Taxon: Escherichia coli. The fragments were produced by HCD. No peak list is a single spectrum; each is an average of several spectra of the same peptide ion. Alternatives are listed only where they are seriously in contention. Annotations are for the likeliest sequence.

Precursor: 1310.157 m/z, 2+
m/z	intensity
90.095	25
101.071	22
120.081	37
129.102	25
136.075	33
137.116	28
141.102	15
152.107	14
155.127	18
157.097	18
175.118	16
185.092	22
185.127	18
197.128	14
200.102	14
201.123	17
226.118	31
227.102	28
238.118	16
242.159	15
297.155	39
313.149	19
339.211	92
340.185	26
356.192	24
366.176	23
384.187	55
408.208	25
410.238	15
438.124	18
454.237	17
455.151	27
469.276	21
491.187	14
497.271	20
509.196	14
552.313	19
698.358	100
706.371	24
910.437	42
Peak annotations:
155.127 → y1 +K[Label:13C(6)15N(2)]
242.159 → y2 +S
339.211 → y3 +P
454.237 → y4 +D
698.358 → y6 +PF
910.437 → y8 +PD
185.092 → b2 +SP
313.149 → b4 +AG
384.187 → b5 +A
497.271 → b6 +I
137.116 → y1-H2O
238.118 → b3-H2O
366.176 → b5-H2O
157.097 → a2
356.192 → a5
469.276 → a6
185.127 → int. AI
200.102 → int. AGA
226.118 → int. PAG
227.102 → int. PE
297.155 → int. PAGA
340.185 → int. PEI
410.238 → int. PAGAI
101.071 → imm. Q
120.081 → imm. F
Proposed peptide: SPAGAIQFEAVDAPEIIPDPFDPSK[Label:13C(6)15N(2)], 90%
PTMs: a heavy SILAC label on K25
Molecular formula: C113[13C]6H179N25[15N]2O39
Bonds covered: 10 of 24
Source protein: Catalase-peroxidase (katG, P13029)
Protein positions: 343-367
Protein's organism: Escherichia coli
Order not shown by the fragments: S1-P2, A3-G4, Q7-I17, P18-D19, P20-F21